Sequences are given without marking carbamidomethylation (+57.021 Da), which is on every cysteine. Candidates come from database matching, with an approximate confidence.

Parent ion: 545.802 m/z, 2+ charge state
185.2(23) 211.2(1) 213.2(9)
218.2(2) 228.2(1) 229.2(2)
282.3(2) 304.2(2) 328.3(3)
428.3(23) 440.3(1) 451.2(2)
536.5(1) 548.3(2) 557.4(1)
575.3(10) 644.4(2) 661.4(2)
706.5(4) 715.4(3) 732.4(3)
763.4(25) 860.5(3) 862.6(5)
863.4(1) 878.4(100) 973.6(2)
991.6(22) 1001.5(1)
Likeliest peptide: VLDGMFPIAK
Match probability: 99%
PTMs: none; Elemental formula: C51H83N11O13S; Cleavages seen: 7 of 9; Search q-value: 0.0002
Annotated peaks: 185.2 = a2, 213.2 = b2, 218.2 = y2, 328.3 = b3, 428.3 = y4, 575.3 = y5, 706.5 = y6, 732.4 = a7, 763.4 = y7, 860.5 = y8-H2O, 878.4 = y8, 991.6 = y9

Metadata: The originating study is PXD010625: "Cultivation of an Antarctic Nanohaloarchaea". Cell pellet bead-beaten in RIPA buffer; proteins separated on 3-8% Tris-acetate gel, silver-stained, sliced by size range, reduced, alkylated, trypsin-digested in gel; nanoLC-MS/MS on Orbitrap Fusion Lumos. Experimental condition: run type: fraction series; organism: Candidatus Nanohaloarchaeum antarcticus with Halorubrum lacusprofundi (enrichment co-culture); material: cells (whole cell protein extract); extract: SDS-PAGE gel slice, in-gel trypsin digest; fraction: gel slice 52-95 kDa. The peptides come from proteins digested with trypsin. Data acquired on Orbitrap Fusion Lumos. The fragment scans are low resolution (about ±0.5 m/z).